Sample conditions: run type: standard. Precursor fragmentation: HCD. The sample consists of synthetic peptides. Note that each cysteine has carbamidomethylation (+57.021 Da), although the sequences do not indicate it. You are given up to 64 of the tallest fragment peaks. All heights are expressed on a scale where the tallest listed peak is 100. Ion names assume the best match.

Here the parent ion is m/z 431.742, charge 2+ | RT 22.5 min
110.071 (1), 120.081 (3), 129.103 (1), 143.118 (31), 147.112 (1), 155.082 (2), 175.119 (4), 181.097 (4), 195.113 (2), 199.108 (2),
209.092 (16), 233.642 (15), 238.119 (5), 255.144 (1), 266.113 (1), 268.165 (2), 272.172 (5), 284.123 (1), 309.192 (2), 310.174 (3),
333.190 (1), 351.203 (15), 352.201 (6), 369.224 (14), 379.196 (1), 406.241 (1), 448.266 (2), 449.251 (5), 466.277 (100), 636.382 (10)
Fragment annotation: 175.119 y1, 272.172 y2, 369.224 y3, 466.277 y4, 233.642 y4^2, 636.382 y6, 284.123 b3, 255.144 y2-NH3, 352.201 y3-NH3, 448.266 y4-H2O, 449.251 y4-NH3, 209.092 b2-H2O, 266.113 b3-H2O, 379.196 b4-H2O, 199.108 a2, 155.082 internal-PG, 195.113 internal-PP, 268.165 internal-PGL
Peptide call: EPGLPPPR (very high)
Theoretical neutral mass: 861.4709 Da
Explained intensity: 73%
Order not fixed by the main ion series: E1-P2